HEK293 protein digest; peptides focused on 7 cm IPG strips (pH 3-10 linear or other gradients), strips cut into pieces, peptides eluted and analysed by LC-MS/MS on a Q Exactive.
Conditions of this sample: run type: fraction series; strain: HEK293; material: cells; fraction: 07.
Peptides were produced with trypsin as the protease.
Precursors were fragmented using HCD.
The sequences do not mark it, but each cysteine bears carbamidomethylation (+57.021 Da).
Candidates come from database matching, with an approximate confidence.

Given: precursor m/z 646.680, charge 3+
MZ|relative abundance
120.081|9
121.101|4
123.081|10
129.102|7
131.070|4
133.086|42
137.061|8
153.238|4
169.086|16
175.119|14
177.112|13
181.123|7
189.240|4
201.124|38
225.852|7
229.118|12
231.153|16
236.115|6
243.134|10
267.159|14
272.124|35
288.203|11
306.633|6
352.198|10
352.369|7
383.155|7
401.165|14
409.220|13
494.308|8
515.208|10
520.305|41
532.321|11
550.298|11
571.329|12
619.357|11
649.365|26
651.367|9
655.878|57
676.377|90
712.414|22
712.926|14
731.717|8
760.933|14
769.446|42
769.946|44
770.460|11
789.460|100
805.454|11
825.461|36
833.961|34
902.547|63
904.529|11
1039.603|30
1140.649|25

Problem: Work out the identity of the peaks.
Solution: 120.081 = Imm-F; 175.119 = y1; 243.134 = internal LE; 272.124 = b2; 288.203 = y2; 352.198 = internal LTH; 383.155 = b3-H2O; 401.165 = b3; 409.220 = internal GLTH; 515.208 = b4; 520.305 = y9^2; 532.321 = y4; 619.357 = y5; 655.878 = y12^2; 676.377 = y6; 760.933 = y14-NH3^2; 769.446 = y14^2; 769.946 = y14^2 M+1; 789.460 = y7; 825.461 = y15-NH3^2; 833.961 = y15^2; 902.547 = y8; 1039.603 = y9; 1140.649 = y10

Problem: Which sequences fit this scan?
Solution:
#1 [Carbamyl]-DLENLGLTHLIGSPFLR (highly likely, 90%)

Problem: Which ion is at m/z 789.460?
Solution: m/z 789.460 represents y7, namely the last 7 residues (IGSPFLR), charge 1+.

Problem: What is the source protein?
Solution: Nucleolar protein 10 (NOL10, Q9BSC4), residues 380 to 396.

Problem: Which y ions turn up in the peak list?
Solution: y1, y2, y4, y5, y6, y7, y8, y9, y10, y12, y14 and y15.